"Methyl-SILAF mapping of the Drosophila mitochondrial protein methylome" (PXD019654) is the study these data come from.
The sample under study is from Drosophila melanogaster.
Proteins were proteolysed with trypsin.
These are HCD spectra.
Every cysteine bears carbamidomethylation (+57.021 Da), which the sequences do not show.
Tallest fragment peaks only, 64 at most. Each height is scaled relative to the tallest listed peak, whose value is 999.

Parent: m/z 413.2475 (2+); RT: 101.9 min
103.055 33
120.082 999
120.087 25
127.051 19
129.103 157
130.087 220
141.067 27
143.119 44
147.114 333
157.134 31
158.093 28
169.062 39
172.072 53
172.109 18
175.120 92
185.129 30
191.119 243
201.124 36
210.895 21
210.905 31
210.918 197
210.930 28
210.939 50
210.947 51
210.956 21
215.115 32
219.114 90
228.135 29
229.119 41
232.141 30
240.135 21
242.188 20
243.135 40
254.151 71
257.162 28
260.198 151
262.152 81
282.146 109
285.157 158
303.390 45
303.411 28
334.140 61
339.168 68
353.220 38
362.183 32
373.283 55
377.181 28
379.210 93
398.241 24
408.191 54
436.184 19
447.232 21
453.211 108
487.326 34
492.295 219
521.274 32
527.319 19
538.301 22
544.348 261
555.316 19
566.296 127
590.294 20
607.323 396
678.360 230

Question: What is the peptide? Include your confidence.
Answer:
- [Gln->pyro-Glu]-QGLGNIIK 99%

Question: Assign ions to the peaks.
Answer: y1 at 147.114 | y2 at 260.198 | y3 at 373.283 | y4 at 487.326 | y5 at 544.348 | b2 at 169.062 | b3 at 282.146 | b4 at 339.168 | b5 at 453.211 | b6 at 566.296 | y1-H2O at 129.103 | y1-NH3 at 130.087 | y2-H2O at 242.188 | y5-NH3 at 527.319 | b5-NH3 at 436.184 | a2 at 141.067 | a3 at 254.151 | a6 at 538.301 | int. GLG at 228.135 | int. LGN at 285.157 | int. LGNI at 398.241

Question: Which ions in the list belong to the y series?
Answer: y1, y2, y3, y4 and y5.

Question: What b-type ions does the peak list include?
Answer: b2, b3, b4, b5 and b6.

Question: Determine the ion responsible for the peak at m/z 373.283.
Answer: The identity of the m/z 373.283 peak is y3: the last 3 residues (IIK), charge 1+.